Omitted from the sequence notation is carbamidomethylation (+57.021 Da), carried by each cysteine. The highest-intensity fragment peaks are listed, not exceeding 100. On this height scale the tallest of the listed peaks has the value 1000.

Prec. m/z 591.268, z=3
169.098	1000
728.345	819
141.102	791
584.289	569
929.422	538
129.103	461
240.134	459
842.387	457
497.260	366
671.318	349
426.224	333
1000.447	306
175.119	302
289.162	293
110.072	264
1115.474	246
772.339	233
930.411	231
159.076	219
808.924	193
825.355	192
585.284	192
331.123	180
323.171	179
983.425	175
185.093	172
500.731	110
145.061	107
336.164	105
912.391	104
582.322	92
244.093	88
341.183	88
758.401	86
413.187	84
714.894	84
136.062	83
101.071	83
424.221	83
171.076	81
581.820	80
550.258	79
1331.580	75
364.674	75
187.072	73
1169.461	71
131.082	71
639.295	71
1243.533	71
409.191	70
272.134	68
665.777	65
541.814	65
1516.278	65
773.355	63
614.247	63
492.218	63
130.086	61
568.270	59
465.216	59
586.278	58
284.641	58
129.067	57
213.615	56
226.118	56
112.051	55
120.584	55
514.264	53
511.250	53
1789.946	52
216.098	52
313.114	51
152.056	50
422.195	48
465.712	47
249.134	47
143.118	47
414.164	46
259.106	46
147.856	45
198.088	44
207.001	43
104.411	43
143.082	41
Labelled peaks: 175.119 y1+, 289.162 y2+, 426.224 y3+, 213.615 y3++, 497.260 y4+, 249.134 y4++, 584.289 y5+, 671.318 y6+, 336.164 y6++, 728.345 y7+, 364.674 y7++, 842.387 y8+, 929.422 y9+, 465.216 y9++, 1000.447 y10+, 500.731 y10++, 1115.474 y11+, 1243.533 y13+, 665.777 y14++, 169.098 b2+, 240.134 b3+, 341.183 b4+, 586.278 b7+, 772.339 b9+, 930.411 b11+, 272.134 y2-NH3+, 409.191 y3-NH3+, 825.355 y8-NH3+, 413.187 y8-NH3++, 983.425 y10-NH3+, 492.218 y10-NH3++, 323.171 b4-H2O+, 424.221 b5-H2O+, 511.250 b6-H2O+, 568.270 b7-H2O+, 912.391 b11-H2O+, 141.102 a2+, 101.071 internal GA-CO, 129.067 internal GA, 131.082 internal AS-CO, 143.082 internal AA, 145.061 internal SG, 159.076 internal AS, 187.072 internal AD, 198.088 internal SGA-H2O, 216.098 internal SGA, 244.093 internal GAD, 259.106 internal SNG, 331.123 internal SGAD, 110.072 Imm-H
Assignment: PAATTSGADASNGSSAHNR - very strong
Modified residues: none; Calculated mass: 1770.7881 Da; Backbone bonds with an ion: 17 of 18; Organism: Neurospora crassa; Order not shown by the fragments: P1-A2

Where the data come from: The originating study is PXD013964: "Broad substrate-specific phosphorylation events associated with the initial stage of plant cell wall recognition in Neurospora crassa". The biological material was derived from Neurospora crassa. Recorded for this sample: strain: FGSC 2489; genotype: wild type; medium: Vogel's salts, pre-grown on 2% sucrose; treatment: D-galacturonic acid + L-rhamnose; dose: 1 mM each; time: 2 minute. Digest: trypsin. The instrument in this experiment was Q Exactive.